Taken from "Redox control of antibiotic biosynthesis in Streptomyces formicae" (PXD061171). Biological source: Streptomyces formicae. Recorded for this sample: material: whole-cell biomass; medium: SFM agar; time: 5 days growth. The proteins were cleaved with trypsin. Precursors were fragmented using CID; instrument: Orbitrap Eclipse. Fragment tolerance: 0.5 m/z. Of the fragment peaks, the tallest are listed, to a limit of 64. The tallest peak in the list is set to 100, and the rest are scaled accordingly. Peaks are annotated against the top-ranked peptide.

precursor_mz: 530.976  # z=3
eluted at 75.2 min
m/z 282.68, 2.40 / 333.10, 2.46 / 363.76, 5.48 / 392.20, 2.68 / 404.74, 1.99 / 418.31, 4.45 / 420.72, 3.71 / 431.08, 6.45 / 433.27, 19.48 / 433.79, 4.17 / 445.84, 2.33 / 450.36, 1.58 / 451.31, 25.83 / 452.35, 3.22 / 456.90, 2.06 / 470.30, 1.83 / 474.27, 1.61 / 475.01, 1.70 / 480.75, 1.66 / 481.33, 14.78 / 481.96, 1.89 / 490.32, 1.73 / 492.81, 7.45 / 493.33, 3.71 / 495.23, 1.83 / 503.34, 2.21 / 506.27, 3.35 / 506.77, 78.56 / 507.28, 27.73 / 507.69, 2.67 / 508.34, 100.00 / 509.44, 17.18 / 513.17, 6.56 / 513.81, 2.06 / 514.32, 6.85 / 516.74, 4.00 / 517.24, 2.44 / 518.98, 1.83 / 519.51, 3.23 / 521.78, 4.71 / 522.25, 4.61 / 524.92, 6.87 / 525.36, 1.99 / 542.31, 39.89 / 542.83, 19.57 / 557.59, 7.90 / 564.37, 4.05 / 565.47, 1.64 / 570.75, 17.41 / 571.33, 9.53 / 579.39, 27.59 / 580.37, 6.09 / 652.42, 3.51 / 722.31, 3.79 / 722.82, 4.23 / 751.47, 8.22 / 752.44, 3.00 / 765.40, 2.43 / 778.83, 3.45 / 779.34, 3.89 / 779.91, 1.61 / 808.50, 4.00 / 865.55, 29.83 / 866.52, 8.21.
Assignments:
m/z 392.20: y5++
m/z 420.72: y6++
m/z 433.27: b6++ or y1-H2O+
m/z 451.31: y1+
m/z 452.35: y1+ iso1
m/z 506.77: b7++
m/z 508.34: y2+
m/z 509.44: y2+ iso1
m/z 542.31: b8++
m/z 579.39: y3+
m/z 580.37: y3+ iso1
m/z 652.42: b3+
m/z 751.47: b4+
m/z 752.44: b4+ iso1
m/z 808.50: b5+
m/z 865.55: b6+
m/z 866.52: b6+ iso1
Possible peptides:
1. (tmtpro)-EFAVGGFAGK(tmtpro), very high, 99%
PTMs: a TMTpro tag on the N-terminus and a TMTpro tag on K10; Share of listed intensity explained: 62%; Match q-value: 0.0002; Protein: Multifunctional 2-oxoglutarate metabolism enzyme (KY5_5413c, A0A291QFE9); Protein positions: 460-469; Species: Streptomyces formicae; Residues whose order the peaks leave open: E1-A3